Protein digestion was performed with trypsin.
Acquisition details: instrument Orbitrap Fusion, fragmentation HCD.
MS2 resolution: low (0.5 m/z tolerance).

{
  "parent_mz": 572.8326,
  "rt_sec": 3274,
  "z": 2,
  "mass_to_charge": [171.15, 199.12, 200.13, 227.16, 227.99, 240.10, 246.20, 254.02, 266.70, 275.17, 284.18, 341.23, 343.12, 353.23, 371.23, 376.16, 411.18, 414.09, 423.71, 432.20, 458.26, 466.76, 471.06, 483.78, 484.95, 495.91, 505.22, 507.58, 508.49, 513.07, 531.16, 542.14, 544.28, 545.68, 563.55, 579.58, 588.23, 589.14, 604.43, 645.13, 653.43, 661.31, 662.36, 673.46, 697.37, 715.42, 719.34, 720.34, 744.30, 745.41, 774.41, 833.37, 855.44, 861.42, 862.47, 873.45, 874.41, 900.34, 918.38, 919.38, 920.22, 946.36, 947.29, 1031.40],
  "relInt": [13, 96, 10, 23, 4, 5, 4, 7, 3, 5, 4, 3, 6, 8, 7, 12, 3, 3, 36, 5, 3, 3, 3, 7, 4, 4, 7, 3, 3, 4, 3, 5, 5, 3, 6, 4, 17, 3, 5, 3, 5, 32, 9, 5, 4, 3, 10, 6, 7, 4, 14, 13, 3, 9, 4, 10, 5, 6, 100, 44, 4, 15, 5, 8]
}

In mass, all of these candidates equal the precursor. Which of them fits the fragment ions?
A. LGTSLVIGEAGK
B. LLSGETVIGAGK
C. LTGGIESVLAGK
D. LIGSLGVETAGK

D, namely LIGSLGVETAGK. The b and y ions that match come to 5 for A, 8 for B, 3 for C and 12 for D.

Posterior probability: 99%
Labelled peaks:
199.12: a2
227.16: b2
275.17: y3
284.18: b3
343.12: a4
353.23: b4-H2O
371.23: b4
376.16: y4
505.22: y5
604.43: y6
661.31: y7
662.36: y7 iso1
774.41: y8
861.42: y9
862.47: y9 iso1
900.34: y10-H2O
918.38: y10
919.38: y10 iso1